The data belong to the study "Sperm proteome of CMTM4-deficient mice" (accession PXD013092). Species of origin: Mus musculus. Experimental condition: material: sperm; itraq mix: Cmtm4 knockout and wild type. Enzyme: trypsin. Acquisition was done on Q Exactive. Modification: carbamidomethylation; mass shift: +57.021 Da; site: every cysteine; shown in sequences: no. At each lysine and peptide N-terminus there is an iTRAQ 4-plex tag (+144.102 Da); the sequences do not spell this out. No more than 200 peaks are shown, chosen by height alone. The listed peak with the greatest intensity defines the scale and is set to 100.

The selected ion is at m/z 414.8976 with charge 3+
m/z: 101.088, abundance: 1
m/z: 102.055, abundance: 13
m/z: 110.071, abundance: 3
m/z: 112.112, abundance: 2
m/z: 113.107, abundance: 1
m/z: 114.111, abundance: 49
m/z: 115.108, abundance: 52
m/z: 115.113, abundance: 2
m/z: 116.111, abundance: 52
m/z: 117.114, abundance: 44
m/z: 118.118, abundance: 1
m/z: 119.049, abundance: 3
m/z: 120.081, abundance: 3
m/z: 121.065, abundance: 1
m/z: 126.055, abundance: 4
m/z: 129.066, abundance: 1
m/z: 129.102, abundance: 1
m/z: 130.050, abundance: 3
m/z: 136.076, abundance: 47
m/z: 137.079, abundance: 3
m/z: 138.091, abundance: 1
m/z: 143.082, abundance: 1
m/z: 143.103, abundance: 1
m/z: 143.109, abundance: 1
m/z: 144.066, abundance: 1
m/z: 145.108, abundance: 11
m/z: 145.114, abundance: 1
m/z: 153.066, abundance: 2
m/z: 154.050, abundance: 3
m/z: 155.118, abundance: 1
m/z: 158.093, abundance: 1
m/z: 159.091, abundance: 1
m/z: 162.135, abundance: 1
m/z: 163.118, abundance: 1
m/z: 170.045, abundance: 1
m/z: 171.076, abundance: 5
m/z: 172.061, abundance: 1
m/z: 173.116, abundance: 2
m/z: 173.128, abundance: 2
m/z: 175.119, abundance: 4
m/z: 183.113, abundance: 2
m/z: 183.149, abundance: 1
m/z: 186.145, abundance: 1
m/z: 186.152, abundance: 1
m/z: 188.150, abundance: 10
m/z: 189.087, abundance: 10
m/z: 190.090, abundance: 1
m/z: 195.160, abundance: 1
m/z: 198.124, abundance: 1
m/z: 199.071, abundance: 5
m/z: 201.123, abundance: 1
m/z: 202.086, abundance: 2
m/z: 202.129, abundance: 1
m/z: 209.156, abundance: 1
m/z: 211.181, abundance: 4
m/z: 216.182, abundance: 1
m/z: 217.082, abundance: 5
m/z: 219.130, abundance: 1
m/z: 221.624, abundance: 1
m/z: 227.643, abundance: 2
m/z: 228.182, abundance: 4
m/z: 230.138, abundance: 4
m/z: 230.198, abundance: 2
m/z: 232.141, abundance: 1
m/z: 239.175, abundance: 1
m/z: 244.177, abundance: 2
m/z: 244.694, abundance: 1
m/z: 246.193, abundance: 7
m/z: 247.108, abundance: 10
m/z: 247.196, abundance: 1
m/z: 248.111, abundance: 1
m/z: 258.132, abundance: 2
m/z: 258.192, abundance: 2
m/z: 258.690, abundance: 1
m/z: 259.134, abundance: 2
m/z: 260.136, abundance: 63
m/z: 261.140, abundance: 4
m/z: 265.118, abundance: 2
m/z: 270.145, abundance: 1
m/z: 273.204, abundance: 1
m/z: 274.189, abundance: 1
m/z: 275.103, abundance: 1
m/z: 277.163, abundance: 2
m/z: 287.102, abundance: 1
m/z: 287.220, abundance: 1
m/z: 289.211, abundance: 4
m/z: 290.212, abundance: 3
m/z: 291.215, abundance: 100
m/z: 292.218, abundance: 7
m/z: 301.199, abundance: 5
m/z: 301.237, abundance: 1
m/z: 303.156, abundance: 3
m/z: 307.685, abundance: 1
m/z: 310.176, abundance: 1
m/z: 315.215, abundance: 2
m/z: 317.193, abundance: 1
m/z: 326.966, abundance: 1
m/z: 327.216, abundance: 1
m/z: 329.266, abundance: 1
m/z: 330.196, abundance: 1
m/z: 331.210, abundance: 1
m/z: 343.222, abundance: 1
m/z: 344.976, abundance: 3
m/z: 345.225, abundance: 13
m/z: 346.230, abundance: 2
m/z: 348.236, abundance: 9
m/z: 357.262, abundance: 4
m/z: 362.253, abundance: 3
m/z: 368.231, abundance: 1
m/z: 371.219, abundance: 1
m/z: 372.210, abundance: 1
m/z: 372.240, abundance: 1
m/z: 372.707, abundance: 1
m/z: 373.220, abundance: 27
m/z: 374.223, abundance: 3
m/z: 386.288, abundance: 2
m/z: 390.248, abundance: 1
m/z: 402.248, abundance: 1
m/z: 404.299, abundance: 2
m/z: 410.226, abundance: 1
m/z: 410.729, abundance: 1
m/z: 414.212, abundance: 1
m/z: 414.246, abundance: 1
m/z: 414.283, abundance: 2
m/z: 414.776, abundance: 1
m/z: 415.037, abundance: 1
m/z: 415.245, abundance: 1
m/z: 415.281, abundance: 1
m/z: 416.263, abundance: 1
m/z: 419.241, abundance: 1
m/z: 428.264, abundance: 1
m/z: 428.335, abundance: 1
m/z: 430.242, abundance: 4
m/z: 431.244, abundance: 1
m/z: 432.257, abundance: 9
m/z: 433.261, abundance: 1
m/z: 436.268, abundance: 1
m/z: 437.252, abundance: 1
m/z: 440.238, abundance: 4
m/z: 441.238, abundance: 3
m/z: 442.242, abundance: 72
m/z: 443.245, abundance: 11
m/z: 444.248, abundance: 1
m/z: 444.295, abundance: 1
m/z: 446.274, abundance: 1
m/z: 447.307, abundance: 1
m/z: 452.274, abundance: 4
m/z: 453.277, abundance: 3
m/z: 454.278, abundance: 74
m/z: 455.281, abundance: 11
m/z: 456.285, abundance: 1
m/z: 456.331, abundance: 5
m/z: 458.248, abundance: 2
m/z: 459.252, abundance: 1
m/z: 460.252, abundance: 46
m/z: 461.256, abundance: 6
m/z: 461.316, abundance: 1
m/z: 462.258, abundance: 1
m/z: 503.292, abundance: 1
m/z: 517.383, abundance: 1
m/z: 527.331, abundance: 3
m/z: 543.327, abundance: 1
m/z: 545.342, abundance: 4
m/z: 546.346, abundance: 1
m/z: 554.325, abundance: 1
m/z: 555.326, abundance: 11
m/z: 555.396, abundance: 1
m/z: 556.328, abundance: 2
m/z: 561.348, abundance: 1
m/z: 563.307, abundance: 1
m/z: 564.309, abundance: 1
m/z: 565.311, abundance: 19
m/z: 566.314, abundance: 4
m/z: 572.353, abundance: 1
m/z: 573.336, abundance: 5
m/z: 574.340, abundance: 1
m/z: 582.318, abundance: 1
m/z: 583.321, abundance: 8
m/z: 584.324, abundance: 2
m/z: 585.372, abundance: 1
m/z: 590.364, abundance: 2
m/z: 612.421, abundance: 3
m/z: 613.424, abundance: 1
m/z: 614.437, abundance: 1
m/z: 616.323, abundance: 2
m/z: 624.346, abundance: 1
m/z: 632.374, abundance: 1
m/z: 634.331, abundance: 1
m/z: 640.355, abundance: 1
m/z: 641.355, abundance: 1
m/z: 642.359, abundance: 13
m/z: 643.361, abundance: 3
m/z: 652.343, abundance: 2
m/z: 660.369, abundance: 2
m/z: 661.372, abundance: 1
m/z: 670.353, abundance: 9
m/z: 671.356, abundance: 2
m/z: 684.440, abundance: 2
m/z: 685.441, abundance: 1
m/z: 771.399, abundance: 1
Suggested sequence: DISLSEYK (confident)
Calculated mass: 1241.6747 Da
Backbone bonds with an ion: 7 of 7
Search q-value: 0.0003
Species: Mus musculus
Precursor neutral mass: 1241.671 Da
Ion assignments:
* 291.215 = y1
* 454.278 = y2
* 442.242 = b3-H2O
* 260.136 = b1
* 116.111 = reporter
* 115.108 = reporter
* 114.111 = reporter
* 136.076 = Imm-Y
* 460.252 = b3
* 117.114 = reporter
* 373.220 = b2
* 565.311 = y3-H2O
* 345.225 = a2
* 102.055 = Imm-E
* 642.359 = b5-H2O
* 455.281 = y2 13C
* 555.326 = b4-H2O
* 145.108 = cleaved tag
* 443.245 = b3-H2O 13C
* 189.087 = internal-SE-CO
* 432.257 = a3
* 670.353 = y4
* 583.321 = y3
* 292.218 = y1 13C
* 461.256 = b3 13C
* 199.071 = internal-SE-H2O
* 217.082 = internal-SE
* 573.336 = b4
* 545.342 = a4
* 261.140 = b1 13C
* 566.314 = y3-H2O 13C
* 643.361 = b5-H2O 13C
* 374.223 = b2 13C
* 137.079 = Imm-Y 13C
* 227.643 = y2 2+
* 556.328 = b4-H2O 13C
* 660.369 = b5
* 671.356 = y4 13C
* 115.113 = reporter
* 173.128 = internal-IS-CO
* 183.113 = internal-IS-H2O
* 584.324 = y3 13C
* 652.343 = y4-H2O
* 346.230 = a2 13C
* 201.123 = internal-IS
* 433.261 = a3 13C
* 274.189 = y1-NH3
* 436.268 = y2-H2O
* 118.118 = reporter 13C
* 456.285 = y2 13C2
* 574.340 = b4 13C
* 632.374 = a5
* 444.248 = b3-H2O 13C2
* 546.346 = a4 13C
* 219.130 = y2-NH3 2+
* 232.141 = a1
* 273.204 = y1-H2O
* 190.090 = internal-SE-CO 13C
* 771.399 = b6-H2O
* 437.252 = y2-NH3
* 661.372 = b5 13C
* 462.258 = b3 13C2